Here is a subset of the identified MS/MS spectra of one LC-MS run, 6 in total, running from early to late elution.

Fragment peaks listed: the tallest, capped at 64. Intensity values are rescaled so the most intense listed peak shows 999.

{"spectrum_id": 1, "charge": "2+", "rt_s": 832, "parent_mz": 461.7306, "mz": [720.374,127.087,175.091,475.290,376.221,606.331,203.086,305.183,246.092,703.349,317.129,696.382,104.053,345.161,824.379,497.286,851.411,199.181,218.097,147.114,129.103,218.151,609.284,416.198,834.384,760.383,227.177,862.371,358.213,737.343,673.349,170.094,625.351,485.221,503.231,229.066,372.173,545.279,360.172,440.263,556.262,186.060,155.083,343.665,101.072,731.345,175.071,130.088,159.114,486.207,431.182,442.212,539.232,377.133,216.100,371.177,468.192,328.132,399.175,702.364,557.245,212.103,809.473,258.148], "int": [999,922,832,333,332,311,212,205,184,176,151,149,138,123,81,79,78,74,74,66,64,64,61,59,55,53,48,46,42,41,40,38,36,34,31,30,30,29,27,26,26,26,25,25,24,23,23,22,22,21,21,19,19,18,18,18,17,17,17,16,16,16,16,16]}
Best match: AMNMVASAK (99%)
Share of listed intensity explained: 67%
Backbone bonds with an ion: 8 of 8
Protein match: ATP synthase gamma chain (atpG, A0A4P6HS73)
Protein positions: 23-31
Annotation: {"104.053": "imm(M)", "129.103": "y1-H2O", "130.088": "y1-NH3", "147.114": "y1", "175.091": "a2", "203.086": "b2", "218.097": "internal MN-CO", "218.151": "y2", "246.092": "internal MN", "258.148": "internal VAS", "305.183": "y3", "317.129": "b3", "345.161": "internal NMV", "358.213": "y4-H2O", "376.221": "y4", "377.133": "internal MNM", "416.198": "internal NMVA", "475.290": "y5", "606.331": "y6", "702.364": "y7-H2O", "703.349": "y7-NH3", "720.374": "y7", "834.384": "y8-NH3", "851.411": "y8"}

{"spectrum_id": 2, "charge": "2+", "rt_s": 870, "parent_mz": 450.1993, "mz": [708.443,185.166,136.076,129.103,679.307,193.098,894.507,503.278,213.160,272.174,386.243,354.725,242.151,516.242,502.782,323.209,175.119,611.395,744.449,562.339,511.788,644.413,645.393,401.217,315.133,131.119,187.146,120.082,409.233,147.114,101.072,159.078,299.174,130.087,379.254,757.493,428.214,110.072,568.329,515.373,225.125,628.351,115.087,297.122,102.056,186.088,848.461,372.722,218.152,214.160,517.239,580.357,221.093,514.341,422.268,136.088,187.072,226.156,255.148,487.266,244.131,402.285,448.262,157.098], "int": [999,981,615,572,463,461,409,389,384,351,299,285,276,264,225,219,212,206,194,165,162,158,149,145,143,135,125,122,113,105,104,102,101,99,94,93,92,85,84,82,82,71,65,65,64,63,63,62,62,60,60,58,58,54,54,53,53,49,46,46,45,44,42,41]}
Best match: GYYDEPR (99%)
Share of listed intensity explained: 23%
Backbone bonds with an ion: 5 of 6
Protein match: (Fe-S)-binding protein (C3Y92_10635, A0A4P6HKA8)
Protein positions: 307-313
Annotation: {"102.056": "imm(E)", "136.076": "imm(Y)", "175.119": "y1", "193.098": "a2", "221.093": "b2", "255.148": "y2-NH3", "272.174": "y2", "401.217": "y3", "516.242": "y4", "679.307": "y5"}
Likely co-fragmented peptide: IVIQGEPPKPAAK [z=3] - y1 147.114, b2 213.160, y2 218.152, y4 386.243, y5 514.341, y6 611.395, y7 708.443, y9 894.507

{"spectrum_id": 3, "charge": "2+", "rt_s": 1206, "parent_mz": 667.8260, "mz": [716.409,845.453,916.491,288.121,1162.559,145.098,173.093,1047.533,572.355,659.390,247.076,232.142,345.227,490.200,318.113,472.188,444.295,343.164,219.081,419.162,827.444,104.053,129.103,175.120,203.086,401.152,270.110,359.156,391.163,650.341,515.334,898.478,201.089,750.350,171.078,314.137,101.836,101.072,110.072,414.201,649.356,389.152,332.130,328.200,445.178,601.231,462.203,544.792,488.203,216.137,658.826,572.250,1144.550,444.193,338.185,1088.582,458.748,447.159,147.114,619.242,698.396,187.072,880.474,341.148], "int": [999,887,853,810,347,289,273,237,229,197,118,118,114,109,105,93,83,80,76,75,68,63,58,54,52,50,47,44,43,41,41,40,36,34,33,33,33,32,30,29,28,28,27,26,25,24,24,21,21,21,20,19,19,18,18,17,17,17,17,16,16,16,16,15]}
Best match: TADMAEGSGAVLGR (99%)
Share of listed intensity explained: 90%
Backbone bonds with an ion: 12 of 13
Protein match: Chemotaxis protein (C3Y92_04050, A0A4P6HIS8)
Protein positions: 584-597
Annotation: {"104.053": "imm(M)", "145.098": "a2", "173.093": "b2", "175.120": "y1", "187.072": "internal AD", "201.089": "internal AE", "203.086": "internal MA", "219.081": "internal DM-CO", "232.142": "y2", "247.076": "internal DM", "270.110": "b3-H2O", "288.121": "b3", "318.113": "internal ADM", "328.200": "y3-NH3", "332.130": "internal MAE", "345.227": "y3", "389.152": "internal ADMA", "401.152": "b4-H2O", "419.162": "b4", "444.295": "y4", "447.159": "internal DMAE", "458.748": "y10++", "462.203": "a5", "472.188": "b5-H2O", "490.200": "b5", "515.334": "y5", "572.355": "y6", "601.231": "b6-H2O", "619.242": "b6", "658.826": "precursor-H2O++", "659.390": "y7", "698.396": "y8-H2O", "716.409": "y8", "827.444": "y9-H2O", "845.453": "y9", "898.478": "y10-H2O", "916.491": "y10", "1047.533": "y11", "1144.550": "y12-H2O", "1162.559": "y12"}

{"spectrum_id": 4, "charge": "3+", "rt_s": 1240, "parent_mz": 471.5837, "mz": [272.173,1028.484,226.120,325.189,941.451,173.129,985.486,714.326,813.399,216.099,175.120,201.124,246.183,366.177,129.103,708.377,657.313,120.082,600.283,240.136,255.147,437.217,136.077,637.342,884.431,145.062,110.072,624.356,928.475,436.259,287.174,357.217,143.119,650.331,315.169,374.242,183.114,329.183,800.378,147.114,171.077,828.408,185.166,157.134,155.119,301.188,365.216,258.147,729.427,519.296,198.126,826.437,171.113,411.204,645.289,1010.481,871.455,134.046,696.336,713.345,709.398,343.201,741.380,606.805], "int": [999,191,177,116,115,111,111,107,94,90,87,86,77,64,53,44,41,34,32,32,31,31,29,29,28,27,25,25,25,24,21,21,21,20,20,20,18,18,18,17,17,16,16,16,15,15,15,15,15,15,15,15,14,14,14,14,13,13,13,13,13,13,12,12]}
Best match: ISGAVGGYAHLDPR (99%)
Share of listed intensity explained: 57%
Backbone bonds with an ion: 11 of 13
Protein match: Adenylosuccinate lyase (C3Y92_19930, A0A4P6HRR1)
Protein positions: 180-193
Annotation: {"110.072": "imm(H)", "136.077": "imm(Y)", "143.119": "internal AV-CO", "145.062": "internal SG", "171.113": "internal AV", "173.129": "a2", "175.120": "y1", "183.114": "b2-H2O", "201.124": "b2", "216.099": "internal SGA", "240.136": "b3-H2O", "255.147": "y2-NH3", "258.147": "b3", "272.173": "y2", "301.188": "a4", "315.169": "internal SGAV", "329.183": "b4", "366.177": "internal HLD", "437.217": "internal AHLD", "606.805": "y12++", "637.342": "y5", "650.331": "y13++", "708.377": "y6", "871.455": "y7", "928.475": "y8", "985.486": "y9"}

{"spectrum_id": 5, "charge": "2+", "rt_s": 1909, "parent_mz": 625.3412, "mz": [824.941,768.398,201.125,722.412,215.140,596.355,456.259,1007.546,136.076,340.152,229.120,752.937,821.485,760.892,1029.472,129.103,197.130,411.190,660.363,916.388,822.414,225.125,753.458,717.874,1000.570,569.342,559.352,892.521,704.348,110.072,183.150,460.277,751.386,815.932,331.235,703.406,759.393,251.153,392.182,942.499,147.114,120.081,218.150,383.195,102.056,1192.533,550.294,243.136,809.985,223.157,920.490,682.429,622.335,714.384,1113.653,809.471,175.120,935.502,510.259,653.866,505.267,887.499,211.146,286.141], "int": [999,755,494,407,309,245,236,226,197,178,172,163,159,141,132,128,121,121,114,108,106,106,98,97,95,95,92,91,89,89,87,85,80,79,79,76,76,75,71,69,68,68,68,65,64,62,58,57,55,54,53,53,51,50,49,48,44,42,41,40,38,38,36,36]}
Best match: ELDAVYVELAK (99%)
Share of listed intensity explained: 37%
Backbone bonds with an ion: 9 of 10
Protein match: Arylesterase (C3Y92_15190, A0A4V0YRE6)
Protein positions: 128-138
Annotation: {"102.056": "a1", "129.103": "y1-H2O", "136.076": "imm(Y)", "147.114": "y1", "201.125": "y2-NH3", "215.140": "a2", "218.150": "y2", "225.125": "b2-H2O", "243.136": "b2", "286.141": "internal DAV", "331.235": "y3", "340.152": "b3-H2O", "392.182": "internal YVE", "411.190": "b4-H2O", "460.277": "y4", "505.267": "internal YVEL", "510.259": "b5-H2O", "559.352": "y5", "722.412": "y6", "821.485": "y7", "892.521": "y8", "1007.546": "y9"}
Likely co-fragmented peptide: DSLGHDGAYIYILPPSR [z=3] - y1 175.120, y4 456.259, y5 569.342, y6 682.429, b9 916.388, b10 1029.472, b11 1192.533

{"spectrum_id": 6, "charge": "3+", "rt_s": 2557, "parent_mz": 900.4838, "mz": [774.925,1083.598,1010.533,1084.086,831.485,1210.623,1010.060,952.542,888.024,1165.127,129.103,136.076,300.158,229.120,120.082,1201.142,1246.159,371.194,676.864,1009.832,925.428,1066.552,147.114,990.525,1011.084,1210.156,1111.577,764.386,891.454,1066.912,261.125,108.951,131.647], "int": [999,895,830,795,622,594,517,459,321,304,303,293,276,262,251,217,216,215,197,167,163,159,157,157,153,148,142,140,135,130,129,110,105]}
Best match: LDAAYFDEILPVPVSDEGGAVRLPR (90%)
Share of listed intensity explained: 53%
Backbone bonds with an ion: 10 of 24
Protein match: tRNA(Ile)-lysidine synthase (tilS, A0A4P6I5X3)
Protein positions: 225-249
Annotation: {"120.082": "imm(F)", "136.076": "imm(Y)", "229.120": "b2", "300.158": "b3", "371.194": "b4", "676.864": "y13++", "774.925": "y15++", "831.485": "y16++", "888.024": "y17++", "952.542": "y18++", "1010.060": "y19++", "1083.598": "y20++", "1165.127": "y21++"}

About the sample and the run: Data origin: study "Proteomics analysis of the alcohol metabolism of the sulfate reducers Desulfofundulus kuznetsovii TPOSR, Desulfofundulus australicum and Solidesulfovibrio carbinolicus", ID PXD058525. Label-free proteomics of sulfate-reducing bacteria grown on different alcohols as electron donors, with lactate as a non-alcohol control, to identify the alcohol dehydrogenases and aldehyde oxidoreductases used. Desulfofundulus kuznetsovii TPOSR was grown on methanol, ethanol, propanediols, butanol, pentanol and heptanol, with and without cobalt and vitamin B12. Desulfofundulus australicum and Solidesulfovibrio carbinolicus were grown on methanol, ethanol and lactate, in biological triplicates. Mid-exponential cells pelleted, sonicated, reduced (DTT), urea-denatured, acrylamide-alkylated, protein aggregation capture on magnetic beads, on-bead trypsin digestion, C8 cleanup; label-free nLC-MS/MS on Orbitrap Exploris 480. Recorded for this sample: material: cells; genotype: wild type; treatment: electron donor: methanol; dose: 20 mM; medium: sulfate basal medium with cobalt and vitamin B12; time: mid-exponential phase. The proteins had been digested by trypsin. Fragmentation was carried out by HCD, with Orbitrap Exploris 480 as the instrument.